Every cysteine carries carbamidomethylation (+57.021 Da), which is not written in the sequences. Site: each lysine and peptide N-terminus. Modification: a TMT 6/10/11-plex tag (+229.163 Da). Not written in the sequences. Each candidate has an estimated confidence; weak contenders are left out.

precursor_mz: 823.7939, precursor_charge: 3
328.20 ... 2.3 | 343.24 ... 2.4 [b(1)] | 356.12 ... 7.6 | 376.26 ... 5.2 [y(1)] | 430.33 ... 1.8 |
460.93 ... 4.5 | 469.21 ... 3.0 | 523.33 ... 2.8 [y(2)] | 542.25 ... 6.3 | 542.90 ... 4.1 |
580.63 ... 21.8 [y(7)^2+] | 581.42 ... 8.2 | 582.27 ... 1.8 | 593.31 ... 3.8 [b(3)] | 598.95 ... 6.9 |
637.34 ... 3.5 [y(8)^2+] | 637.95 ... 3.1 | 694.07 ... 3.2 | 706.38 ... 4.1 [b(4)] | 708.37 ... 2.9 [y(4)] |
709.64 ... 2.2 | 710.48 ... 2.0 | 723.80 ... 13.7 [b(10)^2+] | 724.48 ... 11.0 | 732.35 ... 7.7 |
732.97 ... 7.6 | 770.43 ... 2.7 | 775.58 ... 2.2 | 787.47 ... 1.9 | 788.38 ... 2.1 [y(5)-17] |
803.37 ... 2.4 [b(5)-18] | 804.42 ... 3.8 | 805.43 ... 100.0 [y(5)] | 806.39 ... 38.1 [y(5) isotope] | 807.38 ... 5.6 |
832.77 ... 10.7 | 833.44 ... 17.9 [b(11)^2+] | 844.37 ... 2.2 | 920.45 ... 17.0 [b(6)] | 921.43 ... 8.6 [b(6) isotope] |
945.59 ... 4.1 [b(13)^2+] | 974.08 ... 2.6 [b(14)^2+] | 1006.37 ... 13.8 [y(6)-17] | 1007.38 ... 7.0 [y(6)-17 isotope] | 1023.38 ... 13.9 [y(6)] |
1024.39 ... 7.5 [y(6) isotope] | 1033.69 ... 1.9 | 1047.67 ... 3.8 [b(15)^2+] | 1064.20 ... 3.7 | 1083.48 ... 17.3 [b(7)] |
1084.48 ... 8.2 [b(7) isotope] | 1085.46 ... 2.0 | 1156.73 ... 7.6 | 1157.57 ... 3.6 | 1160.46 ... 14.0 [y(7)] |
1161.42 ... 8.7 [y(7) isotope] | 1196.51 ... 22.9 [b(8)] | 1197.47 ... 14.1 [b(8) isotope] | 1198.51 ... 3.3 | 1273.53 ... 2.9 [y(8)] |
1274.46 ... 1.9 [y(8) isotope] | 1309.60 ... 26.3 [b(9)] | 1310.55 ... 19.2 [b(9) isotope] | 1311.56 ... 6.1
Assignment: LSYLDVYLIHW(diox)PQGFK
Posterior probability: 90%
Modifications: dioxidation on W11
Molecular formula: C114[13C]8H179N23[15N]2O29
Mass error: +3.6 ppm
Share of listed intensity explained: 76%
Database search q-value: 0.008

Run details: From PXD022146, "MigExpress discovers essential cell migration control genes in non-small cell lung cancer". organism=Homo sapiens. Proteomes of 54 non-small cell lung cancer cell lines, classed by measured migration speed, were profiled to find genes whose expression differs between fast- and slow-migrating cells. Cell lines were multiplexed with TMT10plex together with a pooled reference, and each plex was fractionated before LC-MS. Urea lysis, in-solution tryptic digestion, SepPAK cleanup, TMT10plex labelling, trimodal mixed-mode fractionation into 32 fractions; DDA multi-notch MS3 on Orbitrap Fusion Lumos, 1 h gradient per fraction. Sample conditions: material: cultured cells (cell lysate); medium: RPMI with 10% FBS. Proteins were proteolysed with trypsin. Acquired on Orbitrap Fusion Lumos with CID. Fragment m/z values are accurate only to about 0.5.